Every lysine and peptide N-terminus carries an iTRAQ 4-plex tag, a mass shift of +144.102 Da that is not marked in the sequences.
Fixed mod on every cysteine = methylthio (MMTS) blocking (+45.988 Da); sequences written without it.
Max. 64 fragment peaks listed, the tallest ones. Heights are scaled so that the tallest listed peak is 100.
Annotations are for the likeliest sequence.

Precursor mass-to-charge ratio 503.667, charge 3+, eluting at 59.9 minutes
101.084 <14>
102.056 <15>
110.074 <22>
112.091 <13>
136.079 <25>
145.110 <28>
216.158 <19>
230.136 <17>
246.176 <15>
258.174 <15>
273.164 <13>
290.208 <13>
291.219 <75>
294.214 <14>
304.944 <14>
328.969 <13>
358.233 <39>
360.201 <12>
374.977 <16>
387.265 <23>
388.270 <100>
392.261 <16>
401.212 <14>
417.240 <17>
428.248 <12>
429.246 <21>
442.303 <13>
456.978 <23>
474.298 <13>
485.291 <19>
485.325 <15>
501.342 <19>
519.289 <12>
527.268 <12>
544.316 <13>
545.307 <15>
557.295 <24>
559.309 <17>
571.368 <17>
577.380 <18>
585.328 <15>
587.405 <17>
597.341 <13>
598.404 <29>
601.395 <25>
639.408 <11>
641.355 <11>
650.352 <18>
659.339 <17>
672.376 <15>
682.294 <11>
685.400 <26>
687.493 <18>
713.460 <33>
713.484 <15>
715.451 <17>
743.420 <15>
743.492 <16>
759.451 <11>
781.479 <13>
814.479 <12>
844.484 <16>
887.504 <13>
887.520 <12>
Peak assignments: 145.110 -> whole tag; 291.219 -> y1; 294.214 -> b3²⁺; 358.233 -> b4²⁺; 388.270 -> y2; 501.342 -> y3; 587.405 -> b3; 598.404 -> y4
Peptide: VAKQPVPLPK, 0.99
Modified residues: only the fixed ones | Elemental formula: C63[13C]9H125N16[15N]3O15 | Calculated monoisotopic mass: 1507.9816 Da | Share of listed intensity explained: 26% | Bond coverage: 6 of 9 | From protein: Large ribosomal subunit protein uL6 (rplF, B5ELZ4) | Protein's organism: Acidithiobacillus ferrooxidans | Measured neutral mass: 1507.979 Da

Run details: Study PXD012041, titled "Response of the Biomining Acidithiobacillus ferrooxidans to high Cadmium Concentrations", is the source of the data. The specimen is from Acidithiobacillus ferrooxidans ATCC 53993. Sample details: strain: ATCC 53993; material: cells; itraq mix: control (114), adapted to 100 mM CdSO4 (115), 60 min shock in 75 mM CdSO4 (116). The proteins were cleaved with trypsin. The spectra were recorded on TripleTOF 5600.